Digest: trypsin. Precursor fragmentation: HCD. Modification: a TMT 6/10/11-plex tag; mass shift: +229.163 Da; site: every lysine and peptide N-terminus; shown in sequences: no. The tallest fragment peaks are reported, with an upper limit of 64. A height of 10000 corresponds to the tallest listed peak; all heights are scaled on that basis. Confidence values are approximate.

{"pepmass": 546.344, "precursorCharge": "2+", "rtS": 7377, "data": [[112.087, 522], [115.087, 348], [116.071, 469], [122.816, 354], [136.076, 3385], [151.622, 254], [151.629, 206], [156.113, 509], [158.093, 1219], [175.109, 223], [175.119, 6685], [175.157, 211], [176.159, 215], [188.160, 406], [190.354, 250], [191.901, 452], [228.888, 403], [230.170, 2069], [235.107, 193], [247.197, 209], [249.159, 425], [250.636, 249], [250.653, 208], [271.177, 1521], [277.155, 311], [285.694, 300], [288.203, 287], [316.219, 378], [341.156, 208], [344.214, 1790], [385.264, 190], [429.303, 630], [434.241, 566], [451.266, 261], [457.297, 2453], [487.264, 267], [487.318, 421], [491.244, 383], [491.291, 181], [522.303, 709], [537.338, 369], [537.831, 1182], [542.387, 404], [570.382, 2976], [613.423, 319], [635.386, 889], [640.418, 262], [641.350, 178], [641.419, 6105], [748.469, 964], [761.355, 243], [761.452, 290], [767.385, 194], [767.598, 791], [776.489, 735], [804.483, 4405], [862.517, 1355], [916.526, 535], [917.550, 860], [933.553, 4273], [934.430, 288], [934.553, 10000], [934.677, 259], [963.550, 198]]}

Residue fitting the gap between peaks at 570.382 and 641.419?
Here the gap is 71.037, a match for alanine (A) with its residue mass of 71.037.

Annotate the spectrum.
mz,ion
175.119,y1
641.419,b4
804.483,b5
136.076,Y immonium
570.382,b3
457.297,b2
230.170,cleaved tag
344.214,b1
271.177,y2-NH3
158.093,y1-NH3
537.831,p-NH3 2+
748.469,y6
635.386,y5
776.489,a5
522.303,y4
429.303,a2
434.241,y3-NH3
112.087,R-NH3 immonium
249.159,internal YL-CO
542.387,a3
316.219,a1
537.338,p-H2O 2+
613.423,a4
277.155,internal YL
288.203,y2
451.266,y3
235.107,internal AY

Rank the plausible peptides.
NLLAYLR (confidence 99%)

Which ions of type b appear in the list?
b1, b2, b3, b4 and b5.

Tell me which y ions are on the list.
y1, y2, y3, y4, y5 and y6.